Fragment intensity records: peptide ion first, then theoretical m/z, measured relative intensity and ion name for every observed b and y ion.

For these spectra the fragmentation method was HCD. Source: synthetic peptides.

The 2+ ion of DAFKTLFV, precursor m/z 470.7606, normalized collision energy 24
-----
754.4498;100 y6
823.4349;90 b7
676.3665;83 b6
118.0863;79 y1
265.1547;49 y2
187.0713;49 b2
607.3813;33 y5
377.7285;10 y6++
563.2824;8 b5
334.1397;7 b3
462.2347;5 b4
412.2211;5 b7++
413.2471;3 y7++
479.2864;2 y4
-----

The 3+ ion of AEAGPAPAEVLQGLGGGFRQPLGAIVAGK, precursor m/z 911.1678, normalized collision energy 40
-----
201.0870;100 b2
275.1714;93 y3
204.1343;71 y2
374.2398;51 y4
147.1128;33 y1
1427.8118;17 y15
272.1241;16 b3
1597.9172;15 y17
329.1456;13 b4
615.3824;9 y7
497.2354;9 b6
426.1983;8 b5
799.4623;8 y17++
825.5193;8 y9
487.3239;8 y5
863.4916;7 y18++
1725.9758;6 y18
1118.1340;5 y23++
1839.0599;4 y19
558.3610;4 y6
1540.8959;4 y16
1153.6526;4 y24++
920.0336;4 y19++
1313.7688;3 y13
714.4095;3 y15++
969.5678;3 y20++
1370.7903;3 y14
244.1656;3 y5++
-----

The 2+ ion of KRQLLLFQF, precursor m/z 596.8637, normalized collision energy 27
-----
899.5825;100 b7
514.3242;92 b8++
752.5141;81 b6
294.1448;51 y2
639.4301;46 b5
166.0863;45 y1
441.2133;31 y3
450.2949;22 b7++
1027.6411;16 b8
-----

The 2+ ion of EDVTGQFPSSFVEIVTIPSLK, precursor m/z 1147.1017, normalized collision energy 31
-----
444.2816;100 y4
1516.8622;36 y14
658.4134;16 y6
777.3414;15 b7
757.4818;15 y7
630.2729;12 b6
344.1452;11 b3
245.0768;11 b2
557.3657;9 y5
445.1929;8 b4
999.6085;7 y9
1663.9305;7 y15
1098.6769;5 y10
832.4689;5 y15++
870.5659;5 y8
758.9347;5 y14++
502.2144;5 b5
260.1969;5 y2
347.2289;4 y3
1245.7454;3 y11
1332.7773;3 y12
1419.8093;3 y13
147.1128;2 y1
1536.7217;1 b14
1294.5950;1 b12
1423.6376;1 b13
1849.0106;1 y17
975.5328;1 y18++
-----

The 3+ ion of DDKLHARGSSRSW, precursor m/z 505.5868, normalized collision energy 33
-----
522.2601;100 y9++
578.8021;100 y10++
453.7307;24 y8++
642.8496;24 y11++
472.2402;7 b4
418.2121;4 y7++
231.0612;4 b2
418.7223;4 b7++
700.3631;4 y12++
359.1561;4 b3
679.3158;3 y6
292.1292;2 y2
609.2991;2 b5
205.0972;1 y1
680.3362;1 b6
622.2944;1 y5
612.3156;1 b11++
655.8316;1 b12++
535.2623;1 y4
490.7491;1 b9++
447.2330;1 b8++
305.1532;1 b5++
448.2303;1 y3
340.6718;1 b6++
-----